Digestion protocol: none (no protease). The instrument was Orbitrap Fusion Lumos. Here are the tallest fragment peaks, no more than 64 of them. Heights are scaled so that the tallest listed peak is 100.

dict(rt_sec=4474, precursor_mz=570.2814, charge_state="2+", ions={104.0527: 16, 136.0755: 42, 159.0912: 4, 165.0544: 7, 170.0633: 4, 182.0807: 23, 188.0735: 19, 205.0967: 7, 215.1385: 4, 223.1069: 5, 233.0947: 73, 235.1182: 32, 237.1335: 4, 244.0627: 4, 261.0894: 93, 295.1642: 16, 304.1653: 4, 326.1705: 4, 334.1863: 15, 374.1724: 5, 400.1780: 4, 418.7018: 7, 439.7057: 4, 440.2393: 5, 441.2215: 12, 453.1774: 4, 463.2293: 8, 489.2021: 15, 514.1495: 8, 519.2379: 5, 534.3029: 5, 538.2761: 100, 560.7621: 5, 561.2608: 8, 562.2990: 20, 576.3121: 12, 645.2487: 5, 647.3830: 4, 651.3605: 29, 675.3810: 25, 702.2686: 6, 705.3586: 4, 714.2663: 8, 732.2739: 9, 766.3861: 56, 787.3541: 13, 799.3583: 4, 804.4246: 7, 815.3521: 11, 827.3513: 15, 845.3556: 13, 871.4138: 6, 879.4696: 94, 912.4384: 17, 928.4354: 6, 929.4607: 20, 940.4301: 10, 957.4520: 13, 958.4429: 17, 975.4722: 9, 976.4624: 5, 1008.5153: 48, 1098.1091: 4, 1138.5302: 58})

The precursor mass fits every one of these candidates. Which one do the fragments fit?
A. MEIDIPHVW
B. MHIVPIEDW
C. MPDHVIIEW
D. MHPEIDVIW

The answer is A.

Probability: 0.99
Fragment matches:
immonium M	104.0527
immonium W	159.0912
y1	205.0967
a2	233.0947
internal-PH	235.1182
internal-HV	237.1335
b2	261.0894
y2	304.1653
internal-DIP	326.1705
internal-PHV	334.1863
b3	374.1724
b7++	418.7018
y7++	440.2393
y3	441.2215
internal-DIPH	463.2293
b4	489.2021
y4	538.2761
y5	651.3605
y6	766.3861
y7	879.4696
y8	1008.5153